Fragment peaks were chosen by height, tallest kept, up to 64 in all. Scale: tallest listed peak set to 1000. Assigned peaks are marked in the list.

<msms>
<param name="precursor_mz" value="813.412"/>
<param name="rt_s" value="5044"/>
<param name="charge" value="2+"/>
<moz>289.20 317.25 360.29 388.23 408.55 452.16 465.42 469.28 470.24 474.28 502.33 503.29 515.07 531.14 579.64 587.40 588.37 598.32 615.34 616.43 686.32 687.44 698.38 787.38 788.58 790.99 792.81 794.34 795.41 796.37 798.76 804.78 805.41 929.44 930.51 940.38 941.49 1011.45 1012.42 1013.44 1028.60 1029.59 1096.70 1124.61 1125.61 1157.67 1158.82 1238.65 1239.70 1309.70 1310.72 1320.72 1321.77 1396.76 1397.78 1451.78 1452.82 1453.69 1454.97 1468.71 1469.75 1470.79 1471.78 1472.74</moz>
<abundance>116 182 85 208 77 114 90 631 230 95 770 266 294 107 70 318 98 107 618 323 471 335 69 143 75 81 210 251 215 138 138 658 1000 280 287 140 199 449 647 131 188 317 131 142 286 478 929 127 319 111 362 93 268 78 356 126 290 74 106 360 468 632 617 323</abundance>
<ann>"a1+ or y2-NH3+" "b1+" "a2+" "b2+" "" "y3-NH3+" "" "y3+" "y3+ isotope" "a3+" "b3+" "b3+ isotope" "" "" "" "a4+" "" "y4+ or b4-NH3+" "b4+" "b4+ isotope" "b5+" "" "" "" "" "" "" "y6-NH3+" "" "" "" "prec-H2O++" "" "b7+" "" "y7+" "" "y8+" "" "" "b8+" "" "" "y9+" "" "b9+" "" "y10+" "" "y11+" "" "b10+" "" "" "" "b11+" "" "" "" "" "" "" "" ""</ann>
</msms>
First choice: (+229.16)-SANIAENVEYMR
ID confidence: 99%
Chemical formula: C66[13C]4H113N18[15N]O23S | Calculated monoisotopic mass: 1624.8082 Da | Matched intensity: 42% | Bond coverage: 10 of 11 | Neutral mass: 1624.809 Da | Stretches of unproven order: E6-N7

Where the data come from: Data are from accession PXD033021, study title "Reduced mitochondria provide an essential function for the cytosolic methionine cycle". Material from Paratrimastix pyriformis was analysed. Recorded for this sample: material: cells; tmt channels: differential centrifugation subcellular fractions (LOPIT). Digestion: trypsin. Fragmentation was carried out by CID, with Orbitrap Fusion as the instrument. Expect fragment mass errors of up to 0.5 m/z.